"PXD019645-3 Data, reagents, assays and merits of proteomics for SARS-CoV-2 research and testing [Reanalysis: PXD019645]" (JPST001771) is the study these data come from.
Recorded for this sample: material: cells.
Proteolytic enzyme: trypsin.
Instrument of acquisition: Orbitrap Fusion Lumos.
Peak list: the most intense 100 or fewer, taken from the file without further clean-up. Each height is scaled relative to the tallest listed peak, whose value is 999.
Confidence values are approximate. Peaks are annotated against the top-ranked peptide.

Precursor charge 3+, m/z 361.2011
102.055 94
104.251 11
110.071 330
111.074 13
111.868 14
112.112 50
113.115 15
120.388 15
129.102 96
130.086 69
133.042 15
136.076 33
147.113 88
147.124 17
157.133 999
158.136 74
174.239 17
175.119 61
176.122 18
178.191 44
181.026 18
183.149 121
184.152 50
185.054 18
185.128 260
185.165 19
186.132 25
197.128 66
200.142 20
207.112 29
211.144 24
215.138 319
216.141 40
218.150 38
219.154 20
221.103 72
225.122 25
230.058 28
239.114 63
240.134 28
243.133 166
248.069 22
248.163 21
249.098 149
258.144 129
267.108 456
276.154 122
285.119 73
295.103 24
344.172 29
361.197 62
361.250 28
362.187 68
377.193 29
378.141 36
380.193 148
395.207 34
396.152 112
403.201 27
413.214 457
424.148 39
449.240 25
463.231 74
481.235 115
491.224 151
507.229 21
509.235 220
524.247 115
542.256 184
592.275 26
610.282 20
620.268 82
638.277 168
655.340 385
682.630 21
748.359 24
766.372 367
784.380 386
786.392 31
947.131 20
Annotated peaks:
- y(1) +K, 147.113
- y(2) +E, 276.154
- y(3) +H, 413.214
- y(3)^2, 207.112
- y(4) +E, 542.256
- y(5) +L, 655.340
- y(6) +E, 784.380
- y(7)^2 +L, 449.240
- b(2) +LA, 185.128
- y(1)-H2O, 129.102
- y(1)-NH3, 130.086
- y(2)-H2O, 258.144
- y(3)-H2O, 395.207
- y(4)-H2O, 524.247
- y(6)-H2O, 766.372
- a(2), 157.133
- int LE-CO, 215.138
- int LE-H2O, 225.122
- int EH-CO, 239.114
- int LE, 243.133
- int EH-H2O, 249.098
- int EH, 267.108
- int EHE-H2O, 378.141
- int LEH, 380.193
- int EHE, 396.152
- int ELEH, 509.235
- E immonium, 102.055
- H immonium, 110.071
- H immonium M+1, 111.074
- a(2) M+1, 158.136
- b(2) M+1, 186.132
- int LE-CO M+1, 216.141
Candidate: LALELEHEK
P(correct): 99%
PTMs: none
Precursor error: -0.0 ppm
Explained intensity: 75%
Order not fixed by the main ion series: L1-A2